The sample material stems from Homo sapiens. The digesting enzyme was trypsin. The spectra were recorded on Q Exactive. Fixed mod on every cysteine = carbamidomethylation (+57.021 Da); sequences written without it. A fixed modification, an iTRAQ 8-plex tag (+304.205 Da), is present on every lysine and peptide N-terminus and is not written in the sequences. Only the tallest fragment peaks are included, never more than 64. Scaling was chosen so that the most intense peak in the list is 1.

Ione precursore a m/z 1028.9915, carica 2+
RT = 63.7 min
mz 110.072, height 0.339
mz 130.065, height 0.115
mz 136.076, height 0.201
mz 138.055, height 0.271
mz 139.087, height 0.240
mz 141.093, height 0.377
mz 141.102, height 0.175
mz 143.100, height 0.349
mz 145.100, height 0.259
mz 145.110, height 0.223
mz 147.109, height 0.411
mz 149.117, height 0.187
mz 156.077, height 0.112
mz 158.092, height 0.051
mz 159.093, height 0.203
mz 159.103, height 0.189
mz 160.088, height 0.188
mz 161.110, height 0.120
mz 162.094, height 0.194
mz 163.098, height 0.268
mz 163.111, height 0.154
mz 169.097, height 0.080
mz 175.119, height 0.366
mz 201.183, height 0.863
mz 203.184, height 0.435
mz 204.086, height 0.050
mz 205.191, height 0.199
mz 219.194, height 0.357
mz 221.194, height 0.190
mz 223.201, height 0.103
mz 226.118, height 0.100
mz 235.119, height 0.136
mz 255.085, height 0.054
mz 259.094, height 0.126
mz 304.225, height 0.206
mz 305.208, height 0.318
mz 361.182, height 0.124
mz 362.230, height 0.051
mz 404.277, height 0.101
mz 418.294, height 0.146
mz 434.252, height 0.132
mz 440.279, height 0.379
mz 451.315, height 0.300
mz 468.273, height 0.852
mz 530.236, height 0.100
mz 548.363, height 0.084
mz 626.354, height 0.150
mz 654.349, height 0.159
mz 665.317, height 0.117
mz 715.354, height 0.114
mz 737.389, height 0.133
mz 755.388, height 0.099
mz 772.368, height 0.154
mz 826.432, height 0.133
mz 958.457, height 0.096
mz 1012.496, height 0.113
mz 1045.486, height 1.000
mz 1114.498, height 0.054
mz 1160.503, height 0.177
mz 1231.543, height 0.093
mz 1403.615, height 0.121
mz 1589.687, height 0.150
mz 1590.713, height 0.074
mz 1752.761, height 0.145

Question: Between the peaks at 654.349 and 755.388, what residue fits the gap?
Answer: The match is threonine (T): gap 101.039, residue mass 101.048.

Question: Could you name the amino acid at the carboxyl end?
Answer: Arginine, symbol R.

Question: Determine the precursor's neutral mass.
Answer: 2055.968 Da, found by subtracting 1.00728 from the m/z and multiplying the difference by 2.

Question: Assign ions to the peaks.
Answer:
175.12  y1 +R
361.18  y3 +GE
715.35  y6 +PAW
772.37  y7 +G
958.46  y8 +W
1045.49  y9 +S
1160.50  y10 +N[+0.9840]
1231.54  y11 +A
1403.62  y13 +TA
1589.69  y14 +W
468.27  b1 +Y
654.35  b2 +W
755.39  b3 +T
826.43  b4 +A
1012.50  b6 +AN[+0.9840]
158.09  y1-NH3
530.24  y4-NH3
737.39  b3-H2O
440.28  a1
626.35  a2
226.12  int. GPA
136.08  Imm-Y
159.09  Imm-W
305.21  cleaved tag

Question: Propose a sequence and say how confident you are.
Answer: YWTAAN[+0.9840]SWGPAWGER (confidence 99%)